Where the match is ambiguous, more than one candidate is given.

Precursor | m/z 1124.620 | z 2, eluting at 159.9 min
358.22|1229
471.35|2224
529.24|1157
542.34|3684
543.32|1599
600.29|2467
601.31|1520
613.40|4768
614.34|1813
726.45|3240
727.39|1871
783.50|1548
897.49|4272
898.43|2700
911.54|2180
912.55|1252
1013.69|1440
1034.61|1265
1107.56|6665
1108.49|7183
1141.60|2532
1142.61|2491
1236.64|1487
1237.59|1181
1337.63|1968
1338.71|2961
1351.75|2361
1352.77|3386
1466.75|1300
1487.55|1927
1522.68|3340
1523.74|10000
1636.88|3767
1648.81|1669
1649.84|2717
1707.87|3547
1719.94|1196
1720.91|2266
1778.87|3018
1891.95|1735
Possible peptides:
* [+229.1629]-QLAALGQTEPLPAEAPWAR, probability 0.99
Theoretical neutral mass: 2247.2215 Da
Bond coverage: 12 of 18
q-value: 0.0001
Source protein: Rho guanine nucleotide exchange factor 2 (ARHGEF2, Q92974)
Residues: 859-877
Residues the ladder does not order: P10-L11, P12-E14, P16-R19
What each peak is: 358.22 b1, 471.35 b2, 529.24 y4, 542.34 b3, 543.32 b3 M+1, 600.29 y5, 613.40 b4, 614.34 b4 M+1, 726.45 b5, 727.39 b5 M+1, 783.50 b6, 897.49 y8, 898.43 y8 M+1, 911.54 b7, 912.55 b7 M+1, 1107.56 y10, 1141.60 b9, 1236.64 y11, 1237.59 y11 M+1, 1337.63 y12, 1351.75 b11, 1522.68 y14, 1648.81 b14, 1719.94 b15

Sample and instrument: This one is from Homo sapiens. Experimental condition: run type: fraction series; strain: Jurkat; material: cells; health: T-cell acute lymphoblastic leukemia cell line; time: 4 hours; tmt channels: vehicle (DMSO) x3, ALV1 1 µM, ALV2 1 µM; fraction: 3. The digesting enzyme was trypsin. MS instrument: Orbitrap Fusion Lumos | fragmentation: CID. The fragment scans are low resolution (about ±0.5 m/z).